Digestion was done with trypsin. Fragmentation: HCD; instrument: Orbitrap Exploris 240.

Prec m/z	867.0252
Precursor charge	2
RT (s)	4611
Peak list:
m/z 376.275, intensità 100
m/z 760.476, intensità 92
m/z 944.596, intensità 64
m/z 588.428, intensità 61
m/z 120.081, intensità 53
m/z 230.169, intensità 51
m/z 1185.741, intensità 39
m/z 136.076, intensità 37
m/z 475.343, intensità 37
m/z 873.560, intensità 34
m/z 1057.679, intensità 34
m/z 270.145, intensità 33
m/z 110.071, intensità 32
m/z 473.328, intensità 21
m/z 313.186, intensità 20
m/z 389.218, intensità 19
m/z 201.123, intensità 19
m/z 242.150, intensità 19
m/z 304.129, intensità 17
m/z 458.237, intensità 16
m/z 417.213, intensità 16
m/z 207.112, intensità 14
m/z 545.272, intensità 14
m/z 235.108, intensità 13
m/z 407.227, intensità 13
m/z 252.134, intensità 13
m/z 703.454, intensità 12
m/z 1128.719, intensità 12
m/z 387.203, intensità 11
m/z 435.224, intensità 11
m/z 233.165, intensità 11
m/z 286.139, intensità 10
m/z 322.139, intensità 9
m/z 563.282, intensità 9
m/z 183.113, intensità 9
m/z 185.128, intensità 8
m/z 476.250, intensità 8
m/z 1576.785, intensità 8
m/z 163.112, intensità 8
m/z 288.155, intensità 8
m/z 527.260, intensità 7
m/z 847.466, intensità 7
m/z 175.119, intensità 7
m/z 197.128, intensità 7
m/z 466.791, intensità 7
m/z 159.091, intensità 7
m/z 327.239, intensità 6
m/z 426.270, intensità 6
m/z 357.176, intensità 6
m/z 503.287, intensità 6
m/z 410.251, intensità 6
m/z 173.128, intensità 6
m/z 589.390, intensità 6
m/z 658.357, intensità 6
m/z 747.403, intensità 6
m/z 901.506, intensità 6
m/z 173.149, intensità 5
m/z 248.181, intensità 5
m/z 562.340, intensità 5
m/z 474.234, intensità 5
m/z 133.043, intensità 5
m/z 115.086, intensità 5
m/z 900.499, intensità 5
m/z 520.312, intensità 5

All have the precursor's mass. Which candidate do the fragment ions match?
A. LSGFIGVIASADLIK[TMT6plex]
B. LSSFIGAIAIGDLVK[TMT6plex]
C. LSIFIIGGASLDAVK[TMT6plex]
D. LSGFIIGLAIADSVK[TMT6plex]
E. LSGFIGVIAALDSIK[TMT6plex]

Candidate B. For the b and y ions, the match counts are 2 for A, 13 for B, 4 for C, 4 for D and 2 for E.

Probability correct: 99%
Assignments: 376.28 = y1; 475.34 = y2; 588.43 = y3; 703.45 = y4; 760.48 = y5; 873.56 = y6; 944.60 = y7; 1057.68 = y8; 1128.72 = y9; 1185.74 = y10; 201.12 = b2; 288.16 = b3; 435.22 = b4; 183.11 = b2-H2O; 270.15 = b3-H2O; 417.21 = b4-H2O; 658.36 = b7-H2O; 173.13 = a2; 407.23 = a4; 185.13 = internal-AI; 207.11 = internal-SF-CO; 235.11 = internal-SF; 242.15 = internal-IGA; 286.14 = internal-IGD; 304.13 = internal-SSF-H2O; 313.19 = internal-GAIA; 322.14 = internal-SSF; 357.18 = internal-AIGD; 389.22 = internal-FIGA; 120.08 = immonium F; 230.17 = tag ion